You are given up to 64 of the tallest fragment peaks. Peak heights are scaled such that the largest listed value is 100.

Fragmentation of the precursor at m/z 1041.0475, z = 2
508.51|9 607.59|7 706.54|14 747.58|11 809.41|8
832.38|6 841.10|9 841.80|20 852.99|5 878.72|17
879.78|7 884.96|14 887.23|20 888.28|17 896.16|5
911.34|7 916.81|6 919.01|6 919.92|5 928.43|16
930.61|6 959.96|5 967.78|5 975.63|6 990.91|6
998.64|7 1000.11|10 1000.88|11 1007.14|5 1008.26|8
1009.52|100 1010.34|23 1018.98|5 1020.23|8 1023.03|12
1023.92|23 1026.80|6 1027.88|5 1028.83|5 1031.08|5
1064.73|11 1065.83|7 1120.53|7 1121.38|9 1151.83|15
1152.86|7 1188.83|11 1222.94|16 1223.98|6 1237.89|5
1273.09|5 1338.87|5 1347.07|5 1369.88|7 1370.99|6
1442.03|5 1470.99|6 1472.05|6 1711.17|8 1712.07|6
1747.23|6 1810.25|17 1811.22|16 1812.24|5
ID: LLSSPLTM[Oxidation]ASWGDVVHVPR
Confidence: 0.99
Modified residues: oxidation on M8 | Chemical formula: C93H149N25O27S | Cleavages seen: 13 of 18 | Observed mass: 2080.080 Da
Assignments:
y4: 508.51
y5: 607.59
y6: 706.54
y15++: 841.10
y8: 878.72
y8 13C: 879.78
y17++: 928.43
b9: 930.61
y9: 1064.73
y9 13C: 1065.83
y10: 1151.83
y10 13C: 1152.86
y11: 1222.94
y11 13C: 1223.98
y12: 1369.88
y12 13C: 1370.99
y13: 1470.99
y13 13C: 1472.05
b16: 1711.17
b16 13C: 1712.07
b17: 1810.25
b17 13C: 1811.22

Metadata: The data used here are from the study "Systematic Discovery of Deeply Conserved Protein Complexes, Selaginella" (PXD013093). Species sampled: Selaginella moellendorffii. The sample: run type: fraction series; material: green tissue; extract: native protein extract, size exclusion chromatography; fraction: SEC fraction 05. The enzyme used for digestion was trypsin. The data come from Orbitrap Fusion Lumos. Fragments were measured at unit resolution, so match them within 0.5 m/z.